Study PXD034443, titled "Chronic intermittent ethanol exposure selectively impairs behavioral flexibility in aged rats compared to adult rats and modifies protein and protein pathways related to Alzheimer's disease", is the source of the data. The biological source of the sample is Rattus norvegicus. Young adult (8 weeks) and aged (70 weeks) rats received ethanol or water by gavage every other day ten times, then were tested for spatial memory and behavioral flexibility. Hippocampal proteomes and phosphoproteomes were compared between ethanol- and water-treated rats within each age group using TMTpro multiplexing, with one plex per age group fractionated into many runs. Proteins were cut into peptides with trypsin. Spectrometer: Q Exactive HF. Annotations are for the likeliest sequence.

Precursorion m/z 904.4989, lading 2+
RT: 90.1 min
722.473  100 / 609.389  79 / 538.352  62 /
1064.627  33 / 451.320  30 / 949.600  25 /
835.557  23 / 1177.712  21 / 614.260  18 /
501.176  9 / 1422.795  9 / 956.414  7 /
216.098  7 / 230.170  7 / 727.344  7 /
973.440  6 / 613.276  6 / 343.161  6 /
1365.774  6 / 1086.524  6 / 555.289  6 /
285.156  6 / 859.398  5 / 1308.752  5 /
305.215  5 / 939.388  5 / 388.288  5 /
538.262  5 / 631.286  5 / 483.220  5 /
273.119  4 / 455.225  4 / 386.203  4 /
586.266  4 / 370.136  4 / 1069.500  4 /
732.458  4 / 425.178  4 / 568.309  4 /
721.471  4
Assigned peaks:
- 451.32: y1 +K(tmtpro)
- 538.35: y2 +S
- 609.39: y3 +A
- 722.47: y4 +L
- 835.56: y5 +I
- 949.60: y6 +N
- 1064.63: y7 +D
- 1177.71: y8 +L
- 1308.75: y9 +M
- 1365.77: y10 +G
- 1422.80: y11 +G
- 285.16: b3 +IGN
- 386.20: b4 +T
- 631.29: b7 +GGM
- 859.40: b9 +LD
- 973.44: b10 +N
- 1086.52: b11 +I
- 483.22: b6-17
- 613.28: b7-18
- 614.26: b7-17
- 727.34: b8-17
- 956.41: b10-17
- 1069.50: b11-17
- 216.10: NT internal
- 273.12: GNT internal
- 343.16: LDN internal
- 305.22: whole tag
Top candidate: IGNTGGMLDNILASK(tmtpro)
How sure: high
Modifications: a TMTpro tag on K15; Share of listed intensity explained: 89%; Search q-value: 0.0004; Source protein: ATP-citrate synthase (Acly, P16638); Protein positions: 635-649; Residues the ladder does not order: I1-N3